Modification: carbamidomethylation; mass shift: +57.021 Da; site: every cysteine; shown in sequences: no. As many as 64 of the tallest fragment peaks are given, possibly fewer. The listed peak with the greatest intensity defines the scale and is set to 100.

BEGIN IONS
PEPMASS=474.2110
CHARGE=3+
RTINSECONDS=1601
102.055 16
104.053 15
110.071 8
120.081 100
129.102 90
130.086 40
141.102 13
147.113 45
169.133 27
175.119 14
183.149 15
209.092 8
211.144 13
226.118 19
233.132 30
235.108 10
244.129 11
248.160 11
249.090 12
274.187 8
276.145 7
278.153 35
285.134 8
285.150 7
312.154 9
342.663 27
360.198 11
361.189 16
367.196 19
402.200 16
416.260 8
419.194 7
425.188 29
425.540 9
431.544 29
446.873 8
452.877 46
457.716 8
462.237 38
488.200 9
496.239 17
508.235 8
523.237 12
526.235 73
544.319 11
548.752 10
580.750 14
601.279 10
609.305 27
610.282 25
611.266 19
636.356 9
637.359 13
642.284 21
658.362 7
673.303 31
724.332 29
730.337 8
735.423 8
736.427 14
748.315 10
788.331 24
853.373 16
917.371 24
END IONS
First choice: M[Oxidation]LDKEDFTM[Oxidation]MK (prob. 90%); alternatively M[Oxidation]LDKEDFTMM[Oxidation]K (prob. 5%)
Mods: oxidation on M1 and oxidation on M9 | Theoretical neutral mass: 1419.6084 Da | From protein: Glycogen [starch] synthase, muscle (GYS1, P13807) | Residues: 419-429 | Organism: Homo sapiens | Neutral mass: 1419.611 Da
Fragment matches for the first candidate:
- 102.055: Imm-E
- 104.053: Imm-M
- 120.081: Imm-F
- 129.102: y1-H2O
- 130.086: y1-NH3
- 147.113: y1
- 233.132: a2
- 278.153: y2
- 312.154: b3-CH4SO
- 361.189: y3-CH4SO
- 425.188: y3
- 452.877: prec-CH4SO+++
- 462.237: y4-CH4SO
- 488.200: int DKED
- 523.237: y8++
- 526.235: y4
- 548.752: y9-CH4SO++
- 580.750: y9++
- 609.305: y5-CH4SO
- 673.303: y5
- 724.332: y6-CH4SO
- 748.315: b6
- 788.331: y6
- 853.373: y7-CH4SO
- 917.371: y7

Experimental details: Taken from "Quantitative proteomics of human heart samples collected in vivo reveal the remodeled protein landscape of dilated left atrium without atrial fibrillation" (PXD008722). Sample source (organism): Homo sapiens. Sample conditions: material: right atrium biopsy; clinical group: mitral valve regurgitation; fraction: 1. Protein cleavage by trypsin. The measurements used Q Exactive as the mass spectrometer and HCD for fragmentation.